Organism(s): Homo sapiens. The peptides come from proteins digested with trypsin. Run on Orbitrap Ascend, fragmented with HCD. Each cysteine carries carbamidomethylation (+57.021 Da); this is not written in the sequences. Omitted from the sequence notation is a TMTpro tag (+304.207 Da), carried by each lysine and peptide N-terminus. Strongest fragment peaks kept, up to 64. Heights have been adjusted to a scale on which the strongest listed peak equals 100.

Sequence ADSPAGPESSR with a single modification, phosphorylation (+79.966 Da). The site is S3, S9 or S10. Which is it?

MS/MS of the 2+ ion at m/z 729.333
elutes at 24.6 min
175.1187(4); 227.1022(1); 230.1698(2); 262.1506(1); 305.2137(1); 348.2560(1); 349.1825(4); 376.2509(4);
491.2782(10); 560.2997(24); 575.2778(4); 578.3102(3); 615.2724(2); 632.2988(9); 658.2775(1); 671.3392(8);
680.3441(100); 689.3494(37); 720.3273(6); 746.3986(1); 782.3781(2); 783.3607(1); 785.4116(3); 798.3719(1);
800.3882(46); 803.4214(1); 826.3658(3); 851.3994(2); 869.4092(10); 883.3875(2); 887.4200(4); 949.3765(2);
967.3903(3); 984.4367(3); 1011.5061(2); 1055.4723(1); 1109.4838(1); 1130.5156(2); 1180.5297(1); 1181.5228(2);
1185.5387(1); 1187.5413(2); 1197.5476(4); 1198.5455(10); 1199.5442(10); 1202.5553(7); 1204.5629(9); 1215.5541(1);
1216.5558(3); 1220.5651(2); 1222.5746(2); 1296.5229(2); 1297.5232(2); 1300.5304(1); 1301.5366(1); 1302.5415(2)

Compatible with y3 at 349.1825, y6 at 632.2988 and y8 at 800.3882: S3. Not compatible: S9. Modification at S3 explains y3 at 349.1825, y6 at 632.2988 and y8 at 800.3882; modification at S10 does not. The modification is placed on S3, which gives ADS(ph)PAGPESSR.

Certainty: 99%
Peak assignments: {"precursor-98^2": 680.3441, "y8": 800.3882, "b3-98": 560.2997, "b2": 491.2782, "y9-98": 869.4092, "y6": 632.2988, "precursor-18^2": 720.3273, "y3": 349.1825, "y5": 575.2778, "y1": 175.1187, "b1": 376.2509, "y9": 967.3903, "b5": 826.3658, "y10-98": 984.4367, "b6-98": 785.4116, "y8-18": 782.3781, "b6": 883.3875, "y6-17": 615.2724, "b8-98": 1011.5061, "y9-18": 949.3765, "y8-17": 783.3607, "y2": 262.1506, "b3": 658.2775, "a5": 798.3719, "b8": 1109.4838, "cleaved tag": 305.2137, "int. PE": 227.1022, "a1": 348.2560}